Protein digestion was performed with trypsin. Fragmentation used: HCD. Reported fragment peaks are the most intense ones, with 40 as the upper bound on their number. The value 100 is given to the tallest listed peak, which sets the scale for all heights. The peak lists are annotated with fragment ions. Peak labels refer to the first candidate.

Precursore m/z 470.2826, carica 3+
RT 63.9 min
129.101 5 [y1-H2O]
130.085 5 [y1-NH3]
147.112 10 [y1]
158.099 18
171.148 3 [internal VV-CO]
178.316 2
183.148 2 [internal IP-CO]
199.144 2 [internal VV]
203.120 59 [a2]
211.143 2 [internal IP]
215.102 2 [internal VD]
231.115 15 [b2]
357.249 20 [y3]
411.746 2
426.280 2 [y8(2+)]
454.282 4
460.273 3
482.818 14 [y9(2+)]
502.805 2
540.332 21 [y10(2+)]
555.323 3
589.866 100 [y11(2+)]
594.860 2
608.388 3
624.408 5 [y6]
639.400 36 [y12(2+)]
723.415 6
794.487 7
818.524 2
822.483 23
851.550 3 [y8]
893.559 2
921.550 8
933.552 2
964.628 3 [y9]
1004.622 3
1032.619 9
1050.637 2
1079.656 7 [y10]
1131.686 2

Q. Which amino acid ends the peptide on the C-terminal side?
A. Lysine, symbol K.

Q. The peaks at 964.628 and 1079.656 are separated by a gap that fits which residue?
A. The observed gap, 115.028, agrees with the residue mass of aspartate (D), 115.027.

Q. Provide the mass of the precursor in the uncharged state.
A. Result 1407.826 Da; calc: (m/z − 1.00728) × 3.

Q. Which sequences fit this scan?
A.
1. MVVDLARPGIPLK (almost certain, 99%)

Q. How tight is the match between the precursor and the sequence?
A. We calculate m/z 470.2830, so the error is -0.9 ppm.

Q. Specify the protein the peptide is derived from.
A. Very-long-chain 3-oxoacyl-CoA reductase (AAT19DRAFT_16695, A0A2T0A433, Rhodotorula toruloides), residues 50 to 62; number of other genes with the same peptide: 1.

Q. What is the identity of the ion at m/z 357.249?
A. m/z: 357.249 | Ion: y3 | Description: the last 3 residues (PLK), charge 1+